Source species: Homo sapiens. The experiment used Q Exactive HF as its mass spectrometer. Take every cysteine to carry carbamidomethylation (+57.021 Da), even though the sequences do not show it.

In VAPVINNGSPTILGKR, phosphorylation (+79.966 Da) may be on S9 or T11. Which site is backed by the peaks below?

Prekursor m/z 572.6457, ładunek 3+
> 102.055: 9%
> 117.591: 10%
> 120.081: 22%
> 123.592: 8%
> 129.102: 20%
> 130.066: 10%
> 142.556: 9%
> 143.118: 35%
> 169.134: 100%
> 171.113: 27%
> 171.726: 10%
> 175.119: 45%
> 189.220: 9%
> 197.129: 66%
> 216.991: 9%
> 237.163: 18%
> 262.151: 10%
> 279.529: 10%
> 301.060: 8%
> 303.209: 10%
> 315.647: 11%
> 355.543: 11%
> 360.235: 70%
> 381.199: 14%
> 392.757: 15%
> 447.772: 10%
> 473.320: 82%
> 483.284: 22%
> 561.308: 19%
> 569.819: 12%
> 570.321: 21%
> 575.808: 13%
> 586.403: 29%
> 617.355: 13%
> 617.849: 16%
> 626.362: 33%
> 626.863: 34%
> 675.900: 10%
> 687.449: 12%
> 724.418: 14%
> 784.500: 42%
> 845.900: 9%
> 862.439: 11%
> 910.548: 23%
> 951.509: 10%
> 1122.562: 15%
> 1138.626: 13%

S9 fits y7²⁺ at 392.757, y6 at 687.449 and y7 at 784.500; the alternative, T11, fails to. The modification is assigned to S9: VAPVINNGS[Phospho]PTILGKR.

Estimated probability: 99%
Fragment ions: 169.134 is int. PV-CO, 473.320 is y4, 360.235 is y3, 197.129 is int. PV, 175.119 is y1, 784.500 is y7, 143.118 is a2, 626.863 is y12-H3PO4²⁺ isotope, 626.362 is y12-H3PO4²⁺, 586.403 is y5, 171.113 is b2, 910.548 is y9-H3PO4, 237.163 is y4²⁺, 1122.562 is y10, 392.757 is y7²⁺, 724.418 is y14-H3PO4²⁺, 1138.626 is y11-H3PO4, 569.819 is y11-H3PO4²⁺, 687.449 is y6, 303.209 is y2, 951.509 is y8, 675.900 is y13-H3PO4²⁺